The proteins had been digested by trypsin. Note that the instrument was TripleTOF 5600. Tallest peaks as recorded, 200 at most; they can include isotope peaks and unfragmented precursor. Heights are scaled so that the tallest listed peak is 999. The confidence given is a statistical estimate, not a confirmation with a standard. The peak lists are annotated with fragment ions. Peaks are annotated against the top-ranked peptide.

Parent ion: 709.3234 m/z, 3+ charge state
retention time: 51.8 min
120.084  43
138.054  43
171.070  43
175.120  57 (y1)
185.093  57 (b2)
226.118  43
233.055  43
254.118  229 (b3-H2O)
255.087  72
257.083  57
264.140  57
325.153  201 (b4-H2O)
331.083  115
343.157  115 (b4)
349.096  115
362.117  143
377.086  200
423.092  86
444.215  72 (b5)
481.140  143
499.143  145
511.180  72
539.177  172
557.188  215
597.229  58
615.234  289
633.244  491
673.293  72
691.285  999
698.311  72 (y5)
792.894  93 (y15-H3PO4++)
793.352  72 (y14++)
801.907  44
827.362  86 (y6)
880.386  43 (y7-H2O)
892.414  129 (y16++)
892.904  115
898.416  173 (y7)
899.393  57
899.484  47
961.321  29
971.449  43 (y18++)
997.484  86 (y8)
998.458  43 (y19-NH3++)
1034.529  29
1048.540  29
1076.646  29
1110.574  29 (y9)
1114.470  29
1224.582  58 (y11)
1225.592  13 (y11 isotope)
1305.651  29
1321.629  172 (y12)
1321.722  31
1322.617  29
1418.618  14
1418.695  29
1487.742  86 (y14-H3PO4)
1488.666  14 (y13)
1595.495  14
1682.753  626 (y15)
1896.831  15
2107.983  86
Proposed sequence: [Acetyl]-AASATPPS[Phospho]PGGLVAEEQHER (0.99)
Modified residues: acetylation on the N-terminus and phosphorylation on S8; Chemical formula: C86H137N26O35P; Monoisotopic mass: 2124.9477 Da; Precursor error: +0.3 ppm; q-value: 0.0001